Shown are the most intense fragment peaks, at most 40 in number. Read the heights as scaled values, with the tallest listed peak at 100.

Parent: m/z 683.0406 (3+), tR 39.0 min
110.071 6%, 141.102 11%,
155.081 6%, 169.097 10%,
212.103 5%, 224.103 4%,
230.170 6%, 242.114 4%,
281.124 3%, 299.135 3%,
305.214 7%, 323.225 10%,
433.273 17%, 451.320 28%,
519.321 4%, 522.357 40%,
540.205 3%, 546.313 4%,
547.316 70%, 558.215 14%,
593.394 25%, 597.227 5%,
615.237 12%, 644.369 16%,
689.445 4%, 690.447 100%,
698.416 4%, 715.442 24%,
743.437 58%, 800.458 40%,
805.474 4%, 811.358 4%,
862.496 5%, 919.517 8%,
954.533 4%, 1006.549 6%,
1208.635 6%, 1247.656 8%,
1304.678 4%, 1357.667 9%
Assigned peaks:
690.45	y4
547.32	b2
743.44	b4
522.36	y2
800.46	b5
451.32	y1
593.39	y3
715.44	a4
433.27	b1
644.37	b3
141.10	int. PA-CO
169.10	int. PA
1357.67	b12
1247.66	y11
919.52	y7
305.21	whole tag
155.08	int. GP
1006.55	y8
862.50	y6
212.10	int. NP
805.47	y5
519.32	a2
1304.68	y12
954.53	b7
242.11	int. PGS
224.10	int. PGS-H2O
299.14	int. GPGS
Sequence: [+304.2071]-QNPVGPGSSGGDPAAK[+304.2071]
Confidence: 0.99
Formula: C75[13C]14H145N21[15N]4O29
Precursor error: +0.4 ppm
Intensity explained: 86%
Bond coverage: 14 of 15
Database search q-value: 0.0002
Precursor neutral mass: 2046.100 Da
Residues whose order the peaks leave open: P6-G7

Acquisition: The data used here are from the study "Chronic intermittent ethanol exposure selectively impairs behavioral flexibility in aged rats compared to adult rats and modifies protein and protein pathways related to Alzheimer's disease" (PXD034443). Sample origin: Rattus norvegicus. Experimental condition: material: hippocampus; time: aged (70 weeks old at start); tmt mix: ethanol gavage and water gavage rats; fraction: 23. Proteins were digested with trypsin. Tandem mass spectra were obtained on Q Exactive HF.